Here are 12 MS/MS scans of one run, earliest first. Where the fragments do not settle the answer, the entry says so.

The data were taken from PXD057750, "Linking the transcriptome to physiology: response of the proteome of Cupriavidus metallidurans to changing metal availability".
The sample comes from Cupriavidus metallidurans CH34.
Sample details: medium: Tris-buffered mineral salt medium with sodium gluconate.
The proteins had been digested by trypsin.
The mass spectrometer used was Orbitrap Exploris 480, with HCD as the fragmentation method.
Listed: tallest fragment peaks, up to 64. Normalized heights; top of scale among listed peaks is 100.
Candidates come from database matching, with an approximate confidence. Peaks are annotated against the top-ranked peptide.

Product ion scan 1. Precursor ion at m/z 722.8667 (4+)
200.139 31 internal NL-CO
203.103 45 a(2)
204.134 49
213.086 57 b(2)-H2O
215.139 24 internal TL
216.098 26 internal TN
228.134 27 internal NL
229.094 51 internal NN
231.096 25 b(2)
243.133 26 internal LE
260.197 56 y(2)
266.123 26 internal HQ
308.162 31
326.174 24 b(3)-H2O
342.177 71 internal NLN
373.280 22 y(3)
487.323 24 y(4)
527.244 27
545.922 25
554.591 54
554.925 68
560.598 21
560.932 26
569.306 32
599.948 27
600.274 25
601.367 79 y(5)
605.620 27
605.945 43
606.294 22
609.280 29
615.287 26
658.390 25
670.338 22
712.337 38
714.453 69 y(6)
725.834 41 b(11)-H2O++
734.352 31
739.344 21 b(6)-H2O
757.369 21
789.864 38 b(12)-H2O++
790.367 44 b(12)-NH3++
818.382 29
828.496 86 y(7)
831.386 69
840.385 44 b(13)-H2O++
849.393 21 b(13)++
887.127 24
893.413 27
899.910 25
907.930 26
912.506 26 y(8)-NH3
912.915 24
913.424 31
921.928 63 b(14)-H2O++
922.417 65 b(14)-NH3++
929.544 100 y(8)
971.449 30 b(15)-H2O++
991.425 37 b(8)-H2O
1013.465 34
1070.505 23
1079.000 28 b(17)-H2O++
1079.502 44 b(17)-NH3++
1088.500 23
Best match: ETLEFHHDK[Carbamidomethyl]HHQTYVTNLNNLIK
Posterior probability: 20%
Other possibilities: ETLEFHHDKH[Carbamidomethyl]HQTYVTNLNNLIK, 5%; ETLEFHHDKHH[Carbamidomethyl]QTYVTNLNNLIK, 5%
Same sequence; the site is what is uncertain.
Measured neutral mass: 2887.438 Da

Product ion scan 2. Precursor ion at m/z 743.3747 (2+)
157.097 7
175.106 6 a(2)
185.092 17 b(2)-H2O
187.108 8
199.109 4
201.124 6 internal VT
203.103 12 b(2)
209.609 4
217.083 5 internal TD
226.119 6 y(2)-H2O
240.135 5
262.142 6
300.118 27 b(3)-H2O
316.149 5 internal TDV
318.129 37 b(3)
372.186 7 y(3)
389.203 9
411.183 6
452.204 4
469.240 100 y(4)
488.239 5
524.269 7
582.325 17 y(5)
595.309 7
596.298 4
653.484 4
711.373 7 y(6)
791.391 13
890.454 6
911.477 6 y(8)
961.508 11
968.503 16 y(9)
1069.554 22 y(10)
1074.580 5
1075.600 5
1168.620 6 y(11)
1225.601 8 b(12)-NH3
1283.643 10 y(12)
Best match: TTDVTGSIELPQD[Dehydrated]K
Posterior probability: 85%
Other possibilities: nothing close
Modifications: dehydration on D13
Error: -0.7 ppm
Measured neutral mass: 1484.735 Da

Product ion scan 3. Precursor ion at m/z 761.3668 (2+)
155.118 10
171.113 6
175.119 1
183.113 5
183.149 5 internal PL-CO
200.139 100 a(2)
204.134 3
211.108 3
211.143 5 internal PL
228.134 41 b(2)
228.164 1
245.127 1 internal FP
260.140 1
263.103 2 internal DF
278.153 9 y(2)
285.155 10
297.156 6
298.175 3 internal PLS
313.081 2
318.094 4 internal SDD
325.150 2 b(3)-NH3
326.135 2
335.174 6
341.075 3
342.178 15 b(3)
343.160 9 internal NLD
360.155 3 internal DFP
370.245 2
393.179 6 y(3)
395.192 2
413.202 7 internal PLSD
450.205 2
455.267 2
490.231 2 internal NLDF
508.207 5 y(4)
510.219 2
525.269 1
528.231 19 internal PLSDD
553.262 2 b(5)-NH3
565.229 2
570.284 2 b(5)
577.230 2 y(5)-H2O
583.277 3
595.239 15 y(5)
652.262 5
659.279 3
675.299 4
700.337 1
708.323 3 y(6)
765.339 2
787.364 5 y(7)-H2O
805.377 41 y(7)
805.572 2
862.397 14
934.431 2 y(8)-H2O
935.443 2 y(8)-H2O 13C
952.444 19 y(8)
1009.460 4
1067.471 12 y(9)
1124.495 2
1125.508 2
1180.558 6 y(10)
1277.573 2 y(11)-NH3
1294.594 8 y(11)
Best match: [Carbamidomethyl]-GLNLDFPLSDDMK
Posterior probability: 60%
Other possibilities: nothing close
Measured neutral mass: 1520.719 Da

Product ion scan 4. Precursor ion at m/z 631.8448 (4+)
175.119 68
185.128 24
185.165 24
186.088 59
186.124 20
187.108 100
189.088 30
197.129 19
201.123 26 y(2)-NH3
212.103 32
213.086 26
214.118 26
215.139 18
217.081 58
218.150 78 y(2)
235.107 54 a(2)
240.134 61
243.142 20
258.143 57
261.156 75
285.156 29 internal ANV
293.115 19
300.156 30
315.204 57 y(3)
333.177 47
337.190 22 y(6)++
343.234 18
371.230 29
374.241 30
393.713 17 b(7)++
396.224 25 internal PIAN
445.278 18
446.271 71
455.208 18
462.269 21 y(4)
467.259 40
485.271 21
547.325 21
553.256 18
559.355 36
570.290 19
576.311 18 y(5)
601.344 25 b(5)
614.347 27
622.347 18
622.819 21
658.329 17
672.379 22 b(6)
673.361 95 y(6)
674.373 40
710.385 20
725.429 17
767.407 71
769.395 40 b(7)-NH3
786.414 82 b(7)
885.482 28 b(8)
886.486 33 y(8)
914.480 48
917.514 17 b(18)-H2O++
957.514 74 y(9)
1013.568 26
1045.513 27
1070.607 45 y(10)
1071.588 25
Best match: DFKPIANVAN[Deamidated]VANVIAVNPNFPAK
Posterior probability: 50%
Other possibilities: DFKPIANVANVAN[Deamidated]VIAVNPNFPAK, 35%
Measured neutral mass: 2523.350 Da

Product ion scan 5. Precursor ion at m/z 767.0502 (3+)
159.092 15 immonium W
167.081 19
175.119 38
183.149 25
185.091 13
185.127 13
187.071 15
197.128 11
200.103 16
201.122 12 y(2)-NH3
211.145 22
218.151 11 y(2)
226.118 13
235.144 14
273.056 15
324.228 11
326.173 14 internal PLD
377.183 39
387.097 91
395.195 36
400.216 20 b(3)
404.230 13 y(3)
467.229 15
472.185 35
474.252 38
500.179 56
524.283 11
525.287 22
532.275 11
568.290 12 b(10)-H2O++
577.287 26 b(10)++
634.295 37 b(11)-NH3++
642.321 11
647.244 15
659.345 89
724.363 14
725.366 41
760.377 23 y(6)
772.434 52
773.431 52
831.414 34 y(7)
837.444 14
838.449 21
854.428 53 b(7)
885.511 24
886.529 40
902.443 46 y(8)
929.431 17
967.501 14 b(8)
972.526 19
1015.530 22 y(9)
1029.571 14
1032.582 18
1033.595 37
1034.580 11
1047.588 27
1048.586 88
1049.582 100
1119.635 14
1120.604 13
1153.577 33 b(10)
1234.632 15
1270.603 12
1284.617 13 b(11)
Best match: K[Carbamidomethyl]DVPLDEIEGMLAANNQWAK
Posterior probability: 65%
Other possibilities: nothing close
Measured neutral mass: 2298.129 Da

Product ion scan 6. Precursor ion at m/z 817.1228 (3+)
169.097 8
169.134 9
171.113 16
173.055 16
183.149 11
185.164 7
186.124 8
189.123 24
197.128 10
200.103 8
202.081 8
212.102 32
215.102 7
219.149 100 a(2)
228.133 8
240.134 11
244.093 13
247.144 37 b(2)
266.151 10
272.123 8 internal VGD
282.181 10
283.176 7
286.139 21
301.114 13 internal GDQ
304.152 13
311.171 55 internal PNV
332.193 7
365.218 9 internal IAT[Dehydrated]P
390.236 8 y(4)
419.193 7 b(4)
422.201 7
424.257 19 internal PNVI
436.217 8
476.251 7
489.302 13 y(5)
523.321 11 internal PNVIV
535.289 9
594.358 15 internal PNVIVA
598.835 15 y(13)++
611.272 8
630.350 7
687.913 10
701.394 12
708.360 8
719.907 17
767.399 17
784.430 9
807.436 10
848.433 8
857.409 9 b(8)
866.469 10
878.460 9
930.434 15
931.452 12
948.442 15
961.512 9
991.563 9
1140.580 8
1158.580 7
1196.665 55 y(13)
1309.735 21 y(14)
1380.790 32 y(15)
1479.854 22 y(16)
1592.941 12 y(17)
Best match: FVGDQPNVIVAIAT[Dehydrated]PSAQAVVAATK
Posterior probability: 25%
Other possibilities: FVGDQPNVIVAIATPS[Dehydrated]AQAVVAATK, 15%
Same sequence; the site is what is uncertain.
Measured neutral mass: 2448.347 Da

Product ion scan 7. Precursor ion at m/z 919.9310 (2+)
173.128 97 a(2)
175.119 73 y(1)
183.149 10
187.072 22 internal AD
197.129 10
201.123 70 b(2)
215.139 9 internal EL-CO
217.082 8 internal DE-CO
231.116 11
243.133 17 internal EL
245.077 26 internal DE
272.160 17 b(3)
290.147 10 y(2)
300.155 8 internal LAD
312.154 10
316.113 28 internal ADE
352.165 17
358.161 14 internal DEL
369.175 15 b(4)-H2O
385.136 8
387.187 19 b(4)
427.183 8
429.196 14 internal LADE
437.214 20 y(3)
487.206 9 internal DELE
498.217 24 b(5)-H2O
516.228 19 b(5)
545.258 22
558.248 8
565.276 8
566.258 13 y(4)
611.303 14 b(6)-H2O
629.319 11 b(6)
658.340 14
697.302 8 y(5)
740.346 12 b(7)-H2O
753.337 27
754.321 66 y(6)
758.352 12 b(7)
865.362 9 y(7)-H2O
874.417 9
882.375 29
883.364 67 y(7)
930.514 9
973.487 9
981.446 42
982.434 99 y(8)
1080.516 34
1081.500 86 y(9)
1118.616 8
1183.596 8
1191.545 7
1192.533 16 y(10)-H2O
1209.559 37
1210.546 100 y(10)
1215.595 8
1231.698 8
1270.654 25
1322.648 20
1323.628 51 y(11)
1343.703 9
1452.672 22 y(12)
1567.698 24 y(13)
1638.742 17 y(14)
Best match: SLADELEVVEGMQ[Deamidated]FDR
Posterior probability: 98%
Other possibilities: nothing close
Modifications: deamidation on Q13
Error: +3.8 ppm
Measured neutral mass: 1837.847 Da

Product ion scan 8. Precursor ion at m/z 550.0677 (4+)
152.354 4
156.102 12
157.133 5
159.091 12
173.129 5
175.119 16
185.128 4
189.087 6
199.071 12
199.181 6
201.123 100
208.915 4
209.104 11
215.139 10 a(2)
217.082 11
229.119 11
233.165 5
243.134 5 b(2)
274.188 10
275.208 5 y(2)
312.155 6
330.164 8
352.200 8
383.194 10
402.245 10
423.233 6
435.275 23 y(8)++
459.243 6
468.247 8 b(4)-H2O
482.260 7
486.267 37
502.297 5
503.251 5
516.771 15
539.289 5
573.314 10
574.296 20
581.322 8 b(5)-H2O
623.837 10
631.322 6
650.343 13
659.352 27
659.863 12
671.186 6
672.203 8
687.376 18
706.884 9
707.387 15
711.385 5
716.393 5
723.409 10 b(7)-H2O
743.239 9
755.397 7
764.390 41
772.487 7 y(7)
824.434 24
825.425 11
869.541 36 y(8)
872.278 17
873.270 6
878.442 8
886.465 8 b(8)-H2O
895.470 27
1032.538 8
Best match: ELKDIAAYIES[Dehydrated]LPGDLVLKK
Posterior probability: 15%
Other possibilities: ELKD[Dehydrated]IAAYIESLPGDLVLKK, 10%; ELKDIAAYIE[Dehydrated]SLPGDLVLKK, 10%
Same sequence; the site is what is uncertain.
Measured neutral mass: 2196.242 Da

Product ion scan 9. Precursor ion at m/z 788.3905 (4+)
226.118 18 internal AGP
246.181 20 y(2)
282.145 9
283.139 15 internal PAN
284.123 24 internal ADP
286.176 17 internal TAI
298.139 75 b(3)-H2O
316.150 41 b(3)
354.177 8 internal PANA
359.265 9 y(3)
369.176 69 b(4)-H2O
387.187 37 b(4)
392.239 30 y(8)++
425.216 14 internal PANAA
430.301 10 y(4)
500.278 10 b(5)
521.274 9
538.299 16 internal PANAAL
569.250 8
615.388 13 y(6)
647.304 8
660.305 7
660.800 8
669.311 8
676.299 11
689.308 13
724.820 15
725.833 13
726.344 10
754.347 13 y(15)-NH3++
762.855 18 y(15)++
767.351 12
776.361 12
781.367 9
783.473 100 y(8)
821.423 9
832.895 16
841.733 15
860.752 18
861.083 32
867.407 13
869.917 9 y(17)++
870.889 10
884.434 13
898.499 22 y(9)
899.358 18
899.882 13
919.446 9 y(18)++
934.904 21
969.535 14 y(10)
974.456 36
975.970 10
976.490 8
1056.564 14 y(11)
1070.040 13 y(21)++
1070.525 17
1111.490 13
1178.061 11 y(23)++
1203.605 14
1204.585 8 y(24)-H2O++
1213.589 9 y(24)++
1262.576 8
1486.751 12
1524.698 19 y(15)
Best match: DVTAIAGPASEGMLVTLPADFSADPANAALVK with a potassium ion in place of a proton (+37.956 Da); the site is not settled
Posterior probability: 90%
Other possibilities: nothing close
Measured neutral mass: 3149.533 Da

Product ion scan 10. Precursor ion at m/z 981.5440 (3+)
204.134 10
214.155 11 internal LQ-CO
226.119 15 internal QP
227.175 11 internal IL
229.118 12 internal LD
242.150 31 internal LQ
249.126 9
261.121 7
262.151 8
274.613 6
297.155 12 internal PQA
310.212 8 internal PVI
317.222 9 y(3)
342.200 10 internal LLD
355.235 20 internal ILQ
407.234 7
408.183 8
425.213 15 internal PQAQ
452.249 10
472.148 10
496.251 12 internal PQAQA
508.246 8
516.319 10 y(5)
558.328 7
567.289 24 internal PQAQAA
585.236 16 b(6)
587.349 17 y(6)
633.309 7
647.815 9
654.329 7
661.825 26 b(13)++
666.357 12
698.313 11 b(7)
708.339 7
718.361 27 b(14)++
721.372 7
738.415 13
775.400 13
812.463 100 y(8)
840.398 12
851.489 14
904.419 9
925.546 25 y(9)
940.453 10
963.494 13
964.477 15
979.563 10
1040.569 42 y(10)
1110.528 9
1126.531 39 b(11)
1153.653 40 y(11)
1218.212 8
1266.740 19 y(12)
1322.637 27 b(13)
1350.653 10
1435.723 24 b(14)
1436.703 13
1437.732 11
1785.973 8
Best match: IAN[Ammonia-loss]GDMLGKDQPVILQLLDLPQAQAAVK
Posterior probability: 35%
Other possibilities: nothing close
Measured neutral mass: 2941.610 Da

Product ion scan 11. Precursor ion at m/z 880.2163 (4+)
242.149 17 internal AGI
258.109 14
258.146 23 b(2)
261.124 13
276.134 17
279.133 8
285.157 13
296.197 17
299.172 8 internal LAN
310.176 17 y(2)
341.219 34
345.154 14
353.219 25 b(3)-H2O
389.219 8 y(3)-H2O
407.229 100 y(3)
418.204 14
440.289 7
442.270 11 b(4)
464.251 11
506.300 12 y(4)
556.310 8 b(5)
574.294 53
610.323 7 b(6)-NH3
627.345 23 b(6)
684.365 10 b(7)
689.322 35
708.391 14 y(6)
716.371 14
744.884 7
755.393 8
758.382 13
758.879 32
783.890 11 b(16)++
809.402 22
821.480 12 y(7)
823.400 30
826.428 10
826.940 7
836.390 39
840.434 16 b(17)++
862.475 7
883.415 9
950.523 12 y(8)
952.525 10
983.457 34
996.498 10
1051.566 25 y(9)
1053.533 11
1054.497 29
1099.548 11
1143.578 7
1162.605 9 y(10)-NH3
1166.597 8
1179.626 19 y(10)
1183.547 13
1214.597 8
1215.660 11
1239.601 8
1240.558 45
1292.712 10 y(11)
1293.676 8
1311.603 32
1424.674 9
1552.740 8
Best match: [Carbamidomethyl]-LSLANAGIGSASHLC[Carbamidomethyl]GLLFQSAIQTELTTVPYK
Posterior probability: 70%
Other possibilities: nothing close
Measured neutral mass: 3516.836 Da

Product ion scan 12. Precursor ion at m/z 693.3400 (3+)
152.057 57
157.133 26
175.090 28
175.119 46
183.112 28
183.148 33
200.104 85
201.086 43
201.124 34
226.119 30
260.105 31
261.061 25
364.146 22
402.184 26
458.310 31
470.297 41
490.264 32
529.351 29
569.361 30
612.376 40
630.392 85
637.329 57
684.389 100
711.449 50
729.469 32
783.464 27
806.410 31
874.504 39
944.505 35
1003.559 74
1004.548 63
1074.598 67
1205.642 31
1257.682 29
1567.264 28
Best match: no peptide assigned
Measured neutral mass: 2076.998 Da